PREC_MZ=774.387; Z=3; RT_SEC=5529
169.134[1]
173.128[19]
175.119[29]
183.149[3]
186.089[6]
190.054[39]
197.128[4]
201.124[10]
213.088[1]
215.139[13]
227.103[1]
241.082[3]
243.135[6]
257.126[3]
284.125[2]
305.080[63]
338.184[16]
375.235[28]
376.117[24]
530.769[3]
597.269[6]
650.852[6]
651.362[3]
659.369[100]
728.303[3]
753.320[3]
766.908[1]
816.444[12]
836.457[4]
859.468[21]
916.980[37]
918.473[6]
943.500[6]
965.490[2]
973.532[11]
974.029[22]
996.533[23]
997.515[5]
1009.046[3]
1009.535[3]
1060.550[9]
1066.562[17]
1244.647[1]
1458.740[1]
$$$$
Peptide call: (ac)-M(ox)DAIDSVVDPLRDFAKDSIR - fairly high
Mods: acetylation on the N-terminus and oxidation on M1 | Formula: C99H161N27O35S | Calculated monoisotopic mass: 2320.1369 Da | Explained intensity: 75%
Peaks accounted for: 175.119 = y1; 375.235 = y3; 836.457 = y7; 659.369 = y11²⁺; 859.468 = y15²⁺; 916.980 = y16²⁺; 973.532 = y17²⁺; 1009.046 = y18²⁺; 1066.562 = y19²⁺; 190.054 = b1; 305.080 = b2; 376.117 = b3; 650.852 = y11-NH3²⁺; 241.082 = b2-CH4SO; 173.128 = internal-SI-CO; 201.124 = internal-SI; 213.088 = internal-DP; 974.029 = y17²⁺ M+1

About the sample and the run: The origin of the sample is Arabidopsis thaliana. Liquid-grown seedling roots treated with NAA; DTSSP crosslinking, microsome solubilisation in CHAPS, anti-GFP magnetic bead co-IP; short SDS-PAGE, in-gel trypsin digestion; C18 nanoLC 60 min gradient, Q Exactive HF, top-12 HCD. Experimental condition: strain: Col-0; material: roots; treatment: naphthyl acetic acid; dose: 5 µM; time: 3 days after treatment (17 days growth); medium: 0.3x Murashige and Skoog, 1% sucrose, liquid; extract: anti-GFP co-immunoprecipitation of crosslinked microsomes. The proteins were cleaved with trypsin.